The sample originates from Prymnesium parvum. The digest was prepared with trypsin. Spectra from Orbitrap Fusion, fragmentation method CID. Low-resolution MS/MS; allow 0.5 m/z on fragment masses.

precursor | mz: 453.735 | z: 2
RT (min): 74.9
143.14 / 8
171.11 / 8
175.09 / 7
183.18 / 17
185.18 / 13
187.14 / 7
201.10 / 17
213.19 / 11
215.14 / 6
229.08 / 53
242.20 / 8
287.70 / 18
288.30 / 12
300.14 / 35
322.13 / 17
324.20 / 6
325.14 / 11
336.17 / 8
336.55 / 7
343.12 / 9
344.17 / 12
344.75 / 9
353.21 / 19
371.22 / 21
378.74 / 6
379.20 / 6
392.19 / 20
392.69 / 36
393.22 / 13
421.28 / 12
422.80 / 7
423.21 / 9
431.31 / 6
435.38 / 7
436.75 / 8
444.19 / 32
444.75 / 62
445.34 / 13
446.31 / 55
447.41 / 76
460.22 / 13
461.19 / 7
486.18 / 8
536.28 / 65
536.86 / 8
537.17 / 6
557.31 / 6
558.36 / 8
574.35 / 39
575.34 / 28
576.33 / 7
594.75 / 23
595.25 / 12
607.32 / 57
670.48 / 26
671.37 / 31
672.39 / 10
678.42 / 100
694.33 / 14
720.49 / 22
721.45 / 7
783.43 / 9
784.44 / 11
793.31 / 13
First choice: LDAADVFR
How sure: very high, 99%
Competing matches: n/a
Mods: none; Monoisotopic mass: 905.4607 Da; Intensity explained: 40%; Cleavages seen: 7 of 7; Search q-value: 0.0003; Protein match: Myosin motor domain-containing protein (AB1Y20_008631, A0AB34IR19); Measured neutral mass: 905.455 Da; Order not fixed by the main ion series: none
Peak assignments: 175.09 [y1]; 322.13 [y2]; 421.28 [y3]; 536.28 [y4]; 607.32 [y5]; 678.42 [y6]; 793.31 [y7]; 229.08 [b2]; 300.14 [b3]; 371.22 [b4]; 486.18 [b5]; 353.21 [b4-H2O]; 201.10 [a2]; 557.31 [a6]; 444.75 [parent-H2O(2+)]